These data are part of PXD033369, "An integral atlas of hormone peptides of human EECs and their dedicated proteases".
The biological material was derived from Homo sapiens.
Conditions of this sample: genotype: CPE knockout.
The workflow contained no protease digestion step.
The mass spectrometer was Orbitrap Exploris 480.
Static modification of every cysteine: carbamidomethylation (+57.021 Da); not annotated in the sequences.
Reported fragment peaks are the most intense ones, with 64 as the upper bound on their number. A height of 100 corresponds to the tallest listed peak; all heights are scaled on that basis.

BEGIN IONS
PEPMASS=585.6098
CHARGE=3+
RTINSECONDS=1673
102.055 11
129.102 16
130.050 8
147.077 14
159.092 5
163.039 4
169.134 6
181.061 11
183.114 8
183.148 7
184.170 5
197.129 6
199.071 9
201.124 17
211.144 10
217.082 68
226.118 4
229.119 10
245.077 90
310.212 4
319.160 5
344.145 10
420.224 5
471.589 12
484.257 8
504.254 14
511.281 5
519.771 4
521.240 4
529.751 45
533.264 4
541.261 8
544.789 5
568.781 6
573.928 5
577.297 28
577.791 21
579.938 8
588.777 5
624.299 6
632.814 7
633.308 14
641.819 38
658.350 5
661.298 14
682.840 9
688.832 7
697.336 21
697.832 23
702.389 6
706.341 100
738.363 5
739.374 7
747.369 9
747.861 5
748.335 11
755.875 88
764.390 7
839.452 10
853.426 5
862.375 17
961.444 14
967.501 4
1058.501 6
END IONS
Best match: DEVEEWQHRAKEAQ
Match probability: 99%
Chemical formula: C74H111N23O27
Intensity explained: 64%
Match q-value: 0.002
Ions assigned: 102.06 is immonium E | 130.05 is y1-NH3 | 147.08 is y1 | 159.09 is immonium W | 201.12 is int. EV-CO | 217.08 is a2 | 229.12 is int. EV | 245.08 is b2 | 344.15 is b3 | 420.22 is y7^2 | 484.26 is y8^2 | 504.25 is y12^3 | 568.78 is y9-NH3^2 | 577.30 is y9^2 | 579.94 is parent-NH3^3 | 632.81 is y10-H2O^2 | 633.31 is y10-NH3^2 | 641.82 is y10^2 | 697.34 is y11-H2O^2 | 697.83 is y11-NH3^2 | 702.39 is y6 | 706.34 is y11^2 | 755.88 is y12^2 | 839.45 is y7 | 967.50 is y8